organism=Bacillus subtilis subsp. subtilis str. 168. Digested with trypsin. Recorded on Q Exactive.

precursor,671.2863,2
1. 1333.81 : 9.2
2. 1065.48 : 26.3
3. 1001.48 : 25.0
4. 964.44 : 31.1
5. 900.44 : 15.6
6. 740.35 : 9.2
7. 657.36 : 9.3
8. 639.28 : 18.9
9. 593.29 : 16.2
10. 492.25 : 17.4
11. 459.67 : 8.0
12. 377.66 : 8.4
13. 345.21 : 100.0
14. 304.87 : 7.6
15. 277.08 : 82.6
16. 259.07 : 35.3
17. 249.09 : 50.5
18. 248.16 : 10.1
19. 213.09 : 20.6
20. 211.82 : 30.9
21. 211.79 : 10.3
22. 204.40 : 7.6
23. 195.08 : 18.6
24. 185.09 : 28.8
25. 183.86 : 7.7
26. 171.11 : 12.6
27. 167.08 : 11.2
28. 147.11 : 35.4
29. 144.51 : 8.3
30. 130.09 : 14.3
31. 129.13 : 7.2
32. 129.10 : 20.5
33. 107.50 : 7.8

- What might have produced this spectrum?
  M[+15.9949]ETNEQTM[+15.9949]PTK, very strong

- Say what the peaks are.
  129.10 is y1-18, 130.09 is y1-17, 147.11 is y1, 213.09 is b2-64, 248.16 is y2, 249.09 is a2, 259.07 is b2-18, 277.08 is b2, 345.21 is y3, 492.25 is y4, 593.29 is y5, 639.28 is precursor-64^2, 657.36 is y6-64, 900.44 is y8-64, 964.44 is y8, 1001.48 is y9-64, 1065.48 is y9

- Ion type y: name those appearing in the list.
  y1, y2, y3, y4, y5, y8 and y9.

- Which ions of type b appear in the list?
  b2.

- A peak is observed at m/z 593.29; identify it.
  The peak at m/z 593.29 is y5: the last 5 residues (TMPTK), charge 1+.

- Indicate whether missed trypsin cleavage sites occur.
  Missed sites: 0.